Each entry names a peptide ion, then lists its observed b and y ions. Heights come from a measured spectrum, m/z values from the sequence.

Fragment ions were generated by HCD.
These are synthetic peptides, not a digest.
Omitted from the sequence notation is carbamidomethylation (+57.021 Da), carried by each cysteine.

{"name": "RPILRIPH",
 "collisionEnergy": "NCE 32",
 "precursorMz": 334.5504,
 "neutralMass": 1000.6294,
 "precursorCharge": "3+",
 "peaks": [[156.077, 63, "y1"], [240.668, 3, "b4 2+"], [253.130, 25, "y2"], [254.161, 14, "b2"], [318.719, 100, "b5 2+"], [367.245, 26, "b3"], [374.745, 2, "y6 2+"], [375.261, 7, "b6 2+"], [423.271, 6, "y7 2+"], [423.787, 16, "b7 2+"], [480.329, 32, "b4"], [522.315, 4, "y4"], [635.399, 16, "y5"], [748.483, 11, "y6"], [845.536, 8, "y7"]]}

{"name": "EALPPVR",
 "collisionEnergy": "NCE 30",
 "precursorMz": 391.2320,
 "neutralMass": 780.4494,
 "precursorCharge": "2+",
 "peaks": [[175.119, 8, "y1"], [201.087, 19, "b2"], [234.650, 47, "y4 2+"], [274.187, 1, "y2"], [371.240, 36, "y3"], [468.293, 100, "y4"], [581.377, 10, "y5"], [652.414, 2, "y6"]]}

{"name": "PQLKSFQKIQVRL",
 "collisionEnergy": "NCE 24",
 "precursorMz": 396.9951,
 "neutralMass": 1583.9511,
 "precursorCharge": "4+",
 "peaks": [[132.102, 33, "y1"], [226.119, 59, "b2"], [234.152, 6, "b4 2+"], [258.169, 6, "y4 2+"], [277.668, 18, "b5 2+"], [288.203, 8, "y2"], [314.711, 14, "y5 2+"], [339.203, 31, "b3"], [344.550, 8, "y8 3+"], [351.203, 6, "b6 2+"], [357.550, 6, "b9 3+"], [373.561, 20, "y9 3+"], [378.758, 14, "y6 2+"], [387.271, 31, "y3"], [415.232, 8, "b7 2+"], [416.259, 20, "y10 3+"], [442.787, 35, "y7 2+"], [453.954, 88, "y11 3+"], [467.298, 20, "b4"], [479.279, 18, "b8 2+"], [485.293, 24, "b12 3+"], [496.640, 86, "y12 3+"], [515.330, 73, "y4"], [516.322, 65, "y8 2+"], [559.838, 100, "y9 2+"], [623.885, 22, "y10 2+"], [628.414, 24, "y5"], [756.509, 10, "y6"]]}

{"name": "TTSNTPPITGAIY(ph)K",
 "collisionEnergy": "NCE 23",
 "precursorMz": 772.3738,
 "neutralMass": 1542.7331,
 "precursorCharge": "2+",
 "peaks": [[147.113, 2, "y1"], [203.103, 7, "b2"], [390.142, 8, "y2"], [404.178, 5, "b4"], [503.227, 2, "y3"], [505.225, 31, "b5"], [520.265, 18, "y9 2+"], [570.789, 2, "y10 2+"], [574.264, 1, "y4"], [631.285, 7, "y5"], [671.326, 12, "y12 2+"], [732.333, 11, "y6"], [812.415, 4, "b8"], [942.470, 10, "y8"], [1039.522, 100, "y9"], [1041.521, 2, "b11"], [1140.570, 10, "y10"], [1154.605, 2, "b12"], [1254.613, 4, "y11"], [1341.645, 7, "y12"]]}

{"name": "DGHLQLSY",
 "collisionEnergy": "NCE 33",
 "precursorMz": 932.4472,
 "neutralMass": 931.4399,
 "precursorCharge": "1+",
 "peaks": [[182.081, 2, "y1"], [269.113, 4, "y2"], [310.115, 100, "b3"], [382.197, 1, "y3"], [423.199, 49, "b4"], [510.256, 2, "y4"], [551.257, 63, "b5"], [664.341, 28, "b6"], [751.373, 8, "b7"], [760.399, 3, "y6"], [817.420, 1, "y7"]]}

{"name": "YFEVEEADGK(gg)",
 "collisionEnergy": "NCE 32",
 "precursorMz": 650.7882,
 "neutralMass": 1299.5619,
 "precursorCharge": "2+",
 "peaks": [[261.156, 57, "y1"], [311.139, 77, "b2"], [318.177, 51, "y2"], [433.204, 100, "y3"], [440.182, 58, "b3"], [504.241, 51, "y4"], [539.250, 9, "b4"], [633.284, 20, "y5"], [762.326, 34, "y6"], [861.395, 35, "y7"], [990.437, 44, "y8"], [1137.506, 11, "y9"]]}

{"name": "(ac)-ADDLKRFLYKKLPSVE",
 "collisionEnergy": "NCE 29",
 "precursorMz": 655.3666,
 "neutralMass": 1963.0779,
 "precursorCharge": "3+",
 "peaks": [[148.060, 100, "y1"], [229.082, 15, "b2"], [247.129, 42, "y2"], [344.109, 31, "b3"], [431.214, 50, "y4"], [501.274, 19, "b8 2+"], [612.355, 27, "y10 2+"], [646.854, 46, "b10 2+"], [672.393, 15, "y6"], [690.406, 15, "y11 2+"], [710.901, 27, "b11 2+"], [754.453, 35, "y12 2+"], [767.443, 85, "b12 2+"], [800.488, 19, "y7"], [810.995, 19, "y13 2+"], [815.969, 15, "b13 2+"], [859.485, 50, "b14 2+"], [909.020, 100, "b15 2+"], [926.022, 50, "y15 2+"], [963.551, 35, "y8"]]}

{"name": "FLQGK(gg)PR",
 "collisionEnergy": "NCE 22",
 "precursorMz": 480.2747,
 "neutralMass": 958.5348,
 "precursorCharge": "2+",
 "peaks": [[261.160, 43, "b2"], [272.172, 21, "y2"], [350.198, 47, "y5 2+"], [389.218, 20, "b3"], [406.741, 17, "y6 2+"], [446.240, 2, "b4"], [514.310, 4, "y3"], [571.331, 67, "y4"], [688.378, 14, "b5"], [699.390, 100, "y5"], [812.474, 3, "y6"]]}

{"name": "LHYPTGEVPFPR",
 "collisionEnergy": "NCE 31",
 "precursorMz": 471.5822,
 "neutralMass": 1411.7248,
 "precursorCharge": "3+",
 "peaks": [[175.119, 4, "y1"], [251.150, 12, "b2"], [258.650, 27, "y4 2+"], [272.172, 18, "y2"], [399.693, 1, "b7 2+"], [414.214, 27, "b3"], [419.240, 10, "y3"], [516.293, 100, "y4"], [612.314, 2, "b5"], [615.361, 4, "y5"], [669.336, 5, "b6"], [798.378, 29, "b7"], [897.446, 3, "b8"]]}

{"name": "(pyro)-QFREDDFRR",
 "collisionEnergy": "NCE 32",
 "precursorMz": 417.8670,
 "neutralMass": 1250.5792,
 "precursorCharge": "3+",
 "peaks": [[166.114, 2, "y2 2+"], [175.119, 13, "y1"], [239.648, 100, "y3 2+"], [259.108, 2, "b2"], [297.161, 14, "y4 2+"], [354.675, 2, "y5 2+"], [415.209, 4, "b3"], [419.196, 3, "y6 2+"], [478.288, 2, "y3"], [544.251, 3, "b4"], [659.278, 12, "b5"], [774.305, 30, "b6"]]}